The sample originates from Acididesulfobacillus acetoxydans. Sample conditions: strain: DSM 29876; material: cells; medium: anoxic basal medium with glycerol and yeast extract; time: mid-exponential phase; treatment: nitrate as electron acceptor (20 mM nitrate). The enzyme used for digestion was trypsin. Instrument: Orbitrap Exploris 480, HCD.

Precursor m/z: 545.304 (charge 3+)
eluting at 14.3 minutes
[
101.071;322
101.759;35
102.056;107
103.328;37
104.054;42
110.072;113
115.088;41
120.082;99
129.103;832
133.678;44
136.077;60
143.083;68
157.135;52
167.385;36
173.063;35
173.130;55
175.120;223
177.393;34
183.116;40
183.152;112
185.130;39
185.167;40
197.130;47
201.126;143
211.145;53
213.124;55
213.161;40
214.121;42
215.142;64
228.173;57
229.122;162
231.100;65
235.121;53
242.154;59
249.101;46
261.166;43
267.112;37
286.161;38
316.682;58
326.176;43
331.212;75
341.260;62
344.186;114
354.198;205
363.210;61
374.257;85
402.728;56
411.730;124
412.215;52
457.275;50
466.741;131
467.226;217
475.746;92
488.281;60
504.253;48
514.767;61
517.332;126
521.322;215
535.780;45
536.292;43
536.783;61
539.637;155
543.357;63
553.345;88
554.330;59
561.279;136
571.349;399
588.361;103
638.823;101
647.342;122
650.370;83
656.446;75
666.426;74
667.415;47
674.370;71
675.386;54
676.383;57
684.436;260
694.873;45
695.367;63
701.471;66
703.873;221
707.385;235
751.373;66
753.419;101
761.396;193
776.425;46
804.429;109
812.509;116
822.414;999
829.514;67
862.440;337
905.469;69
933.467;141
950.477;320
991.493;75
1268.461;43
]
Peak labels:
175.120,y1
374.257,y3
521.322,y4
261.166,y4++
650.370,y5
707.385,y6
354.198,y6++
822.414,y7
950.477,y8
475.746,y8++
647.342,y11++
703.873,y12++
753.419,y13++
228.173,b2
341.260,b3
571.349,b5
684.436,b6
812.509,b7
316.682,y5-H2O++
933.467,y8-NH3
466.741,y8-H2O++
467.226,y8-NH3++
638.823,y11-NH3++
694.873,y12-H2O++
695.367,y12-NH3++
211.145,b2-NH3
553.345,b5-H2O
554.330,b5-NH3
666.426,b6-H2O
667.415,b6-NH3
543.357,a5
539.637,precursor-NH3+++
185.167,int(VL-CO)
197.130,int(LT-H2O)
213.161,int(VL)
215.142,int(LT)
231.100,int(TE)
242.154,int(IQ)
326.176,int(LTE-H2O)
344.186,int(LTE)
101.071,imm Q
102.056,imm E
120.082,imm F
ID: KVLTEIQN[Deamidated]GEFAKR, probability 0.99
Molecular formula: C72H120N20O23
Cleavages seen: 11 of 13
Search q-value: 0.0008
From protein: Ketol-acid reductoisomerase (NADP(+)) (ilvC, A0A8S0XBV1)
Protein positions: 277-290
Taxon: Acididesulfobacillus acetoxydans
Observed mass: 1632.890 Da